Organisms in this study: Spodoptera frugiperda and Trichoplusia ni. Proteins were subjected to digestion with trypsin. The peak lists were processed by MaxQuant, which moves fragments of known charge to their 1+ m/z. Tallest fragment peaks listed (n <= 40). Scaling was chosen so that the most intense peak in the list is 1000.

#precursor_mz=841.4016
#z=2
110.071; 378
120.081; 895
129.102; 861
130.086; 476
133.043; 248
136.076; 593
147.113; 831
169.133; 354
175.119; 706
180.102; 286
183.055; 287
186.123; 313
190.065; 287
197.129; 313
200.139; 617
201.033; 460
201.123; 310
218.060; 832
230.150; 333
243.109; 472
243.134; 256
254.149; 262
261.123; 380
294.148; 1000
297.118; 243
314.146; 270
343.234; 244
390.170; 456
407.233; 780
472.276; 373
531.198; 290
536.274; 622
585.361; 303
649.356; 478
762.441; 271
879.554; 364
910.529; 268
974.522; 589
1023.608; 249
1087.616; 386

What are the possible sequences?
GC(+57.02)QNALM(+15.99)ELLELM(+15.99)K (99%)

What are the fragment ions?
y1-H2O (129.10); y1-NH3 (130.09); imm. C(cam) (133.04); y1 (147.11); a2 (190.07); b2 (218.06); y2-CH4SO (230.15); y2 (294.15); QNA internal (314.15); y3-CH4SO (343.23); LM(+15.99)E internal (390.17); y3 (407.23); y4-CH4SO (472.28); b5 (531.20); y4 (536.27); y5-CH4SO (585.36); y5 (649.36); y6 (762.44); y8-CH4SO (974.52)

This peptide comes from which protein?
Uncharacterized protein DDB_G0284459 (LOC118270373, A0A9R0D6F2, Spodoptera frugiperda), residues 442 to 455; it is shared, with other genes numbering 1.